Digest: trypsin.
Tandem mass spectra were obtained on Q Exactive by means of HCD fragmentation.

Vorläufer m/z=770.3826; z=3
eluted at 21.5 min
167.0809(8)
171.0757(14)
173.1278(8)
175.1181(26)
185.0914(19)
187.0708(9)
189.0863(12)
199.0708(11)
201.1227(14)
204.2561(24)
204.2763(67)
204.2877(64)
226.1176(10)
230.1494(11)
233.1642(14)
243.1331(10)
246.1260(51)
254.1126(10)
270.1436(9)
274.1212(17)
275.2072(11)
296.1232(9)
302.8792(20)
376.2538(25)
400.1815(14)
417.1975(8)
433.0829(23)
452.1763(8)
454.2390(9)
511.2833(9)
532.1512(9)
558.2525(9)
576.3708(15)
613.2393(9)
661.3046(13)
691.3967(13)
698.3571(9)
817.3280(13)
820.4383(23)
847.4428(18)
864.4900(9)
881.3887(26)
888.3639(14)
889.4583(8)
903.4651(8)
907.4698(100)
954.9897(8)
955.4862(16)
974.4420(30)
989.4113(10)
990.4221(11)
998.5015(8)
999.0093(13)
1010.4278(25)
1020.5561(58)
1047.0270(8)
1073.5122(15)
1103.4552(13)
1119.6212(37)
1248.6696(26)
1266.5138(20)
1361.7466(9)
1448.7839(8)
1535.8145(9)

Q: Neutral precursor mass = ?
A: Result 2308.126 Da; calc: (m/z − 1.00728) × 3.

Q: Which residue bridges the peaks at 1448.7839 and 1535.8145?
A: Taking the difference yields 87.0306, in agreement with serine (S), residue mass 87.0320.

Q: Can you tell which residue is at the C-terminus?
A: Lysine, i.e. K.

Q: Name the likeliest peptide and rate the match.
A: ESPSSQSASSLEVLSEDTVTKK
How sure: very strong

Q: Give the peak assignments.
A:
- 189.0863: a_2+
- 199.0708: b_2-H2O+
- 275.2072: y_2+
- 296.1232: b_3-H2O+
- 376.2538: y_3+
- 400.1815: int PSSQ
- 417.1975: int SSLE
- 454.2390: y_8++
- 558.2525: int PSSQSA
- 576.3708: y_5+
- 691.3967: y_6+
- 698.3571: y_20+++
- 820.4383: y_7+
- 847.4428: y_16++
- 889.4583: y_8-H2O+
- 907.4698: y_8+
- 954.9897: y_18++
- 955.4862: y_18++ iso1
- 998.5015: y_19++
- 999.0093: y_19++ iso1
- 1020.5561: y_9+
- 1047.0270: y_20++
- 1073.5122: b_21-NH3++
- 1119.6212: y_10+
- 1248.6696: y_11+
- 1361.7466: y_12+
- 1448.7839: y_13+
- 1535.8145: y_14+
Likely interfering peptide: C[Carbamidomethyl]IYNTAGFYC[Carbamidomethyl]DR/2 at m/z 770.32, with y_1+ 175.1181, b_2+ 274.1212, y_4+ 613.2393, y_6+ 817.3280, y_7+ 888.3639, y_8+ 989.4113, y_9+ 1103.4552, y_10+ 1266.5138